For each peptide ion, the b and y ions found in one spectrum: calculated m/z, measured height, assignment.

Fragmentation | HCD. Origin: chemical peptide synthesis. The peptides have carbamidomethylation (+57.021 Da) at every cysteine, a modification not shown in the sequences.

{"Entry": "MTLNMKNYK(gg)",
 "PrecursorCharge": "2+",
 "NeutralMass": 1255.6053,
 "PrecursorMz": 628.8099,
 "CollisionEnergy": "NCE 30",
 "x": [233.0954,261.1557,399.2024,424.2191,460.2224,512.7659,538.2620,563.2897,666.3569,797.3975,833.4008,911.4404,996.4641,1024.5244,1125.5721],
 "int": [60,66,5,36,17,8,26,14,53,56,16,100,19,74,26],
 "annotation": ["b2","y1","y5++","y2","b4","y7++","y3","y8++","y4","y5","b7","y6","b8","y7","y8"]}

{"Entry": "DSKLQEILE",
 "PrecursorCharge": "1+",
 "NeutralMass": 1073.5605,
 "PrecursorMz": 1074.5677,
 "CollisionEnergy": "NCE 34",
 "x": [148.0604,203.0663,261.1445,331.1612,374.2286,444.2453,503.2711,572.3038,631.3297,701.3464,744.4138,814.4305,872.5088,927.5146,959.5408],
 "int": [2,4,15,38,4,100,2,53,7,81,2,68,5,23,5],
 "annotation": ["y1","b2","y2","b3","y3","b4","y4","b5","y5","b6","y6","b7","y7","b8","y8"]}

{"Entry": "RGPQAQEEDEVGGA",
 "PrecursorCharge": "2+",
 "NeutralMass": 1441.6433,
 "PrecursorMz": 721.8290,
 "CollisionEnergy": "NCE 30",
 "x": [147.0764,204.0979,303.1663,384.1934,439.2412,448.7147,506.2281,510.2783,570.7495,638.3369,648.7944,677.3051,767.3795,896.4221,1011.4490,1140.4916,1239.5601,1296.5815],
 "int": [23,40,20,3,20,9,21,16,33,31,9,2,27,30,34,100,38,7],
 "annotation": ["y2","y3","y4","b7++","b4","b8++","b9++","b5","b10++","b6","b12++","b13++","b7","b8","b9","b10","b11","b12"]}

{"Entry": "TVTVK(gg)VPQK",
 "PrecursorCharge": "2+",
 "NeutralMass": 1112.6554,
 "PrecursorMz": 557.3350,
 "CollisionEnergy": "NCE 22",
 "x": [147.1128,201.1234,302.1711,357.2189,372.2242,401.2395,406.7531,457.2769,471.2926,506.8111,643.3774,713.4304,742.4457,812.4988,913.5466,967.5571],
 "int": [7,66,15,2,30,4,2,75,10,3,7,34,13,19,100,2],
 "annotation": ["y1","b2","b3","y5++","y3","b4","y6++","y7++","y4","y8++","b5","y5","b6","y6","y7","b8"]}

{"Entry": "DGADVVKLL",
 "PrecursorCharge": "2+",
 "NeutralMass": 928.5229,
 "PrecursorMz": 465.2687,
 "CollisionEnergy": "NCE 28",
 "x": [132.1019,173.0557,244.0928,245.1860,286.2125,343.7260,359.1198,373.2809,379.2445,399.7214,458.1881,472.3493,557.2566,571.4178,685.3515,686.4447,757.4818,798.4356,814.5033],
 "int": [52,100,45,35,5,2,60,80,4,1,47,88,32,44,11,76,19,36,18],
 "annotation": ["y1","b2","b3","y2","y5++","y6++","b4","y3","y7++","b8++","b5","y4","b6","y5","b7","y6","y7","b8","y8"]}

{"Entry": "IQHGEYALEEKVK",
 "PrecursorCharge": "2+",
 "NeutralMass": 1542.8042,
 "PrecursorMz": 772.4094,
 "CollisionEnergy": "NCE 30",
 "x": [147.1128,242.1499,246.1812,374.2762,379.2088,503.3188,565.2729,651.8381,699.3566,715.8674,728.3362,745.4454,799.3734,816.4825,979.5459,1041.5000,1108.5885,1165.6100,1170.5426,1302.6688],
 "int": [6,13,11,7,15,9,8,100,14,7,5,4,7,6,6,10,9,34,5,27],
 "annotation": ["y1","b2","y2","y3","b3","y4","b5","y11++","b12++","y12++","b6","y6","b7","y7","y8","b9","y9","y10","b10","y11"]}

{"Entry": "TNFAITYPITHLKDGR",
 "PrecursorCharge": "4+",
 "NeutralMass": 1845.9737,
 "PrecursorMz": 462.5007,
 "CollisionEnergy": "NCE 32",
 "x": [159.0923,175.1190,216.0979,232.1404,276.1559,346.2014,347.1674,363.1663,363.2063,413.7301,434.2034,470.2722,475.2623,518.7985,547.2875,588.3464,600.3302,630.3246,648.3351,650.8541,707.3961,725.4053,826.4530,939.5370,1036.5898],
 "int": [5,10,12,31,7,38,7,14,9,33,14,21,17,100,7,19,14,7,5,3,3,14,19,3,2],
 "annotation": ["y4+++","y1","b2","y2","y7+++","y9+++","y3","b3","y6++","y7++","b4","y8++","y4","y9++","b5","y5","y10++","b11++","b6","y11++","y12++","y6","y7","y8","y9"]}

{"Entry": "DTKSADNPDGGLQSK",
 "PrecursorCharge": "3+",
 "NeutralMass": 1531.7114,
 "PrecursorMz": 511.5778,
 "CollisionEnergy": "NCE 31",
 "x": [147.1128,217.0819,234.1448,345.1768,362.2034,401.2087,432.2089,475.2875,503.2460,532.3090,589.3304,618.2729,658.8257,704.3574,732.3159,801.4101],
 "int": [8,12,22,12,13,100,11,8,13,14,94,44,2,64,32,33],
 "annotation": ["y1","b2","y2","b3","y3","y8++","b4","y4","b5","y5","y6","b6","y13++","y7","b7","y8"]}

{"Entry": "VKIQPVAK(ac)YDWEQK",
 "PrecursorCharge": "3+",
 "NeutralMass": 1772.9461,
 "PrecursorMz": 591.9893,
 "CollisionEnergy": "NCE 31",
 "x": [147.1128,228.1707,275.1714,283.6867,341.2547,404.2140,469.3133,519.7482,566.3661,590.2933,653.3273,665.4344,705.3203,736.4716,868.3835,906.5771,1038.4891,1109.5262,1305.6473],
 "int": [24,16,24,4,5,13,31,6,13,49,16,18,71,10,100,20,22,58,3],
 "annotation": ["y1","b2","y2","b5++","b3","y3","b4","y7++","b5","y4","y10++","b6","y5","b7","y6","b8","y7","y8","y10"]}

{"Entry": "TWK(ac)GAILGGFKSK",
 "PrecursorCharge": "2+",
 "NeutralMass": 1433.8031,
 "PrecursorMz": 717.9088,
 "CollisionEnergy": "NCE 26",
 "x": [147.1128,234.1448,288.1343,458.2398,574.3453,586.2984,623.3511,667.3850,699.3824,736.4352,849.5193,920.5564,977.5778,1147.6833],
 "int": [7,8,33,28,71,10,30,29,9,27,23,9,100,74],
 "annotation": ["y1","y2","b2","b3","y11++","b5","y6","y12++","b6","y7","y8","y9","y10","y11"]}

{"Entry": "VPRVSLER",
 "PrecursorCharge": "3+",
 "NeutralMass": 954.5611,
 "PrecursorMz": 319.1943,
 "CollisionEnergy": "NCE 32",
 "x": [175.1190,304.1616,353.2296,380.2272,417.2456,428.7536,504.2776,539.3300,603.3461],
 "int": [37,7,3,10,4,100,15,9,28],
 "annotation": ["y1","y2","b3","y6++","y3","y7++","y4","b5","y5"]}

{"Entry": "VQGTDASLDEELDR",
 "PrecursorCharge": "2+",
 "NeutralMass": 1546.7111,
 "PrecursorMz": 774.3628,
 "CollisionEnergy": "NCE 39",
 "x": [175.1190,228.1343,285.1557,290.1459,386.2034,403.2299,532.2725,661.3151,776.3421,889.4261,976.4582,1047.4952,1145.4957,1162.5222,1263.5699,1320.5914],
 "int": [100,43,15,11,10,26,23,61,27,18,34,39,2,15,7,41],
 "annotation": ["y1","b2","b3","y2","b4","y3","y4","y5","y6","y7","y8","y9","b11","y10","y11","y12"]}

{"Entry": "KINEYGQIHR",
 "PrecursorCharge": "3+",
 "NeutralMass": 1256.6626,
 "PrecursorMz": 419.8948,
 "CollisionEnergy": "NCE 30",
 "x": [156.5926,175.1190,213.1346,242.1863,277.1639,305.6746,312.1779,356.2292,387.2063,425.2619,451.7276,485.2718,553.3205,565.2911,610.3420,773.4053,902.4479],
 "int": [14,74,16,12,2,20,100,4,50,98,16,4,30,8,70,40,4],
 "annotation": ["y2++","y1","y3++","b2","y4++","y5++","y2","b3","y6++","y3","y7++","b4","y4","y9++","y5","y6","y7"]}